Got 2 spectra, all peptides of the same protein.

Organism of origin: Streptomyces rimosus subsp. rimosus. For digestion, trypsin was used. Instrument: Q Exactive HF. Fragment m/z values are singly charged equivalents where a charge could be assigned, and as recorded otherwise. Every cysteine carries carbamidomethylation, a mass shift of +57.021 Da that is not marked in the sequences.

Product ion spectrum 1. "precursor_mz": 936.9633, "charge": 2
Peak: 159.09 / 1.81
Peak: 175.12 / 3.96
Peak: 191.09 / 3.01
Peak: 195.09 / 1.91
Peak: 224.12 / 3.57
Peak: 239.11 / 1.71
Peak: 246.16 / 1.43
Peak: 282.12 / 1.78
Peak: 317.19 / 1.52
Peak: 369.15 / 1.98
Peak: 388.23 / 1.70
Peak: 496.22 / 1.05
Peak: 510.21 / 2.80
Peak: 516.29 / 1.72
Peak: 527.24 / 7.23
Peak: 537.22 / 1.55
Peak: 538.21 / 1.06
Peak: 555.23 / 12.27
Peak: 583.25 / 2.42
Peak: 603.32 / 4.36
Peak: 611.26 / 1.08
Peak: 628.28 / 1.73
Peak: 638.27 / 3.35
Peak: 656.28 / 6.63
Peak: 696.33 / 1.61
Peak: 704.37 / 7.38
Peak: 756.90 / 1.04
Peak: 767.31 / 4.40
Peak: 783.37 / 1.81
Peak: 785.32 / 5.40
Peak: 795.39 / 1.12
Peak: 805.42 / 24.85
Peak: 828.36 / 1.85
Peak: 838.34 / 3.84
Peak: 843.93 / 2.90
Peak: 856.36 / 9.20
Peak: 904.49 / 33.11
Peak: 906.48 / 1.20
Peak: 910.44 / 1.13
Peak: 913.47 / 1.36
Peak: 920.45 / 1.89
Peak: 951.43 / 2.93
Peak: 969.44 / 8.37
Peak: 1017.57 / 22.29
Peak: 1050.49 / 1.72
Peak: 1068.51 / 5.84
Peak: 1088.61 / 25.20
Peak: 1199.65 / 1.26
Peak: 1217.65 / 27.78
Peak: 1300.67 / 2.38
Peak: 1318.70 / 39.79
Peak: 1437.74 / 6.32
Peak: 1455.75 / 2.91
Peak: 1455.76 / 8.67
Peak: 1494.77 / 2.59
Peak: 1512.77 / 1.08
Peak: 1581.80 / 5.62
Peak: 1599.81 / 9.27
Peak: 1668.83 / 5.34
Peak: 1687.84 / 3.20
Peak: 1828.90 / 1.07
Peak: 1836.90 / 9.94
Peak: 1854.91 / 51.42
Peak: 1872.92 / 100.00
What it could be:
1) WSSGHTEAIVTTSQAAAR, 99%
Peak assignments: 159.09 = imm W | 175.12 = y1 | 195.09 = internal GH | 239.11 = internal HT | 246.16 = y2 | 282.12 = internal SGH | 317.19 = y3 | 369.15 = internal SSGH | 388.23 = y4 | 516.29 = y5 | 527.24 = a5 | 537.22 = b5-18 | 555.23 = b5 | 603.32 = y6 | 628.28 = a6 | 638.27 = b6-18 | 656.28 = b6 | 704.37 = y7 | 756.90 = y15^2 | 767.31 = b7-18 | 785.32 = b7 | 805.42 = y8 | 828.36 = a8 | 838.34 = b8-18 | 843.93 = y17^2 | 856.36 = b8 | 904.49 = y9 | 951.43 = b9-18 | 969.44 = b9 | 1017.57 = y10 | 1050.49 = b10-18 | 1068.51 = b10 | 1088.61 = y11 | 1199.65 = y12-18 | 1217.65 = y12 | 1318.70 = y13 | 1437.74 = y14-18 | 1455.76 = y14 | 1494.77 = y15-18 | 1512.77 = y15 | 1581.80 = y16-18 | 1599.81 = y16 | 1668.83 = y17-18 | 1872.92 = precursor

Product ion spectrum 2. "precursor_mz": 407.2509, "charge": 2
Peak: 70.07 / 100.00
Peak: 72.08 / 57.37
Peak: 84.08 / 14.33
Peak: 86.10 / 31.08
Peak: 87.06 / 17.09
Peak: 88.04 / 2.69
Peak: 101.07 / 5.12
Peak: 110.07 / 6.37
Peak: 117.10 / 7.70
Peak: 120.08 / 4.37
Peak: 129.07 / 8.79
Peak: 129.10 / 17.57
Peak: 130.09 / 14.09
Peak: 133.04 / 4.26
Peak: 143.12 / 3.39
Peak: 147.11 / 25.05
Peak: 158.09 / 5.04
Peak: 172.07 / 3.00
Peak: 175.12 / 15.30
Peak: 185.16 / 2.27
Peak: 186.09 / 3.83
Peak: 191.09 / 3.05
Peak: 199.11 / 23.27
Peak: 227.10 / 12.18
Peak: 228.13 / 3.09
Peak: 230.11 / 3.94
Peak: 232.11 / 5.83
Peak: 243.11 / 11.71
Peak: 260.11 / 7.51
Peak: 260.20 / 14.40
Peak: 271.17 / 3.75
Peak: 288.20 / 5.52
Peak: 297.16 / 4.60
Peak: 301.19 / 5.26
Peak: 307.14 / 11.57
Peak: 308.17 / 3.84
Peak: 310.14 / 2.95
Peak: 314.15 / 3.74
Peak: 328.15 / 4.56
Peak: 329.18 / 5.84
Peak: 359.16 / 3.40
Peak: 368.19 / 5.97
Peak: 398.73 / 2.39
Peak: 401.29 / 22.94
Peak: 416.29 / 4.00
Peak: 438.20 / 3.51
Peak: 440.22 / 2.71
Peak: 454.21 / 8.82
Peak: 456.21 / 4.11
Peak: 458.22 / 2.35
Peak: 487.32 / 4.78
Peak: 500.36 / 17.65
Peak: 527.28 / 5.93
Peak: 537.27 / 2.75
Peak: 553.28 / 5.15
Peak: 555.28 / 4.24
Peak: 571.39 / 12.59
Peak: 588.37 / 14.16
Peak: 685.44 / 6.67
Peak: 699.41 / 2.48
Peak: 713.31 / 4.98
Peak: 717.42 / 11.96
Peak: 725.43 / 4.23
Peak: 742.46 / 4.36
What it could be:
1) AGNAVLLR, 99%
Peak assignments: 72.08 = imm V | 86.10 = imm L/I | 87.06 = imm N | 101.07 = a2 | 129.07 = b2 | 158.09 = y1-17 | 175.12 = y1 | 243.11 = b3 | 271.17 = y2-17 | 288.20 = y2 | 314.15 = b4 | 401.29 = y3 | 500.36 = y4 | 571.39 = y5 | 685.44 = y6 | 725.43 = y7-17 | 742.46 = y7

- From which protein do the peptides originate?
  Gamma-glutamyl phosphate reductase (proA3, A0ABY3ZBM5).

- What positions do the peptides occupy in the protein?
  AGNAVLLR (145-152), WSSGHTEAIVTTSQAAAR (342-359).

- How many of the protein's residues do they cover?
  Covered residues: 26/422 (6%).